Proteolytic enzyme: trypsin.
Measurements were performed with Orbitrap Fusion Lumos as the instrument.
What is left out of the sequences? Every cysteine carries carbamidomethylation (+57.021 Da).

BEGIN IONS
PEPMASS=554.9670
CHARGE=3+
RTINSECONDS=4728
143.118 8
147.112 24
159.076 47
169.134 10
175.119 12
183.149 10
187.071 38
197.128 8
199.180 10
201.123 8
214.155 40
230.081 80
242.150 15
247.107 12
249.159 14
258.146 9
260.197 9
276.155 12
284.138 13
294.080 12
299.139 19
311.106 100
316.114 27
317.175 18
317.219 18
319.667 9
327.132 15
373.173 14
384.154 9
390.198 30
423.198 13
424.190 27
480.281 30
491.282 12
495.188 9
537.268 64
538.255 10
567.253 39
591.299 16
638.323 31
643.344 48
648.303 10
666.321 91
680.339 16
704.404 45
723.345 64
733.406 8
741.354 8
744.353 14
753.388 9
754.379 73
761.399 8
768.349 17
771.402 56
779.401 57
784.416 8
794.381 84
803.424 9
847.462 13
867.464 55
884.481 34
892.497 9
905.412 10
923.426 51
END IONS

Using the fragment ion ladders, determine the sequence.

Taking the precursor at m/z 554.9670 with its charge of 3+, we get a neutral mass of 1661.879 Da.

y ions: C-terminus first, starting mass water plus a proton (19.018):
y1 147.112: +128.094 = K
y2 260.197: +113.085 = L/I
y3 317.219: +57.022 = G
y4 480.281: +163.062 = Y
y5 643.344: +163.063 = Y
y6 771.402: +128.058 = Q
y7 884.481: +113.079 = L/I
Going from the last y ion to the whole peptide (MH+): 778.41 = residues left unassigned

b ions, from the N-terminus, starting at a proton (1.007):
b? 423.198: +422.191 = residues left unassigned
b? 567.253: +144.055 = a gap that may be G + S (this step gives no order)
b? 666.321: +99.068 = V
b? 779.401: +113.080 = L/I
b? 892.497: +113.096 = L/I

Putting the steps together: [422.191][144.055]VLLQYYGLK. This is not a full sequence. L stands for leucine or isoleucine, which have the same mass.

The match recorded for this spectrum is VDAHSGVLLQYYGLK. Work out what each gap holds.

- VDAH: calculated 422.191, observed 422.191
- SG: calculated 144.053, observed 144.055
The peptide's calculated mass is 1661.878 Da.

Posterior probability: 0.99
Fragment annotation: 147.112 is y1, 258.146 is a3, 260.197 is y2, 317.219 is y3, 384.154 is int YYG, 423.198 is b4, 480.281 is y4, 567.253 is b6, 638.323 is a7, 643.344 is y5, 648.303 is b7-H2O, 666.321 is b7, 754.379 is y6-NH3, 761.399 is b8-H2O, 771.402 is y6, 779.401 is b8, 867.464 is y7-NH3, 884.481 is y7, 892.497 is b9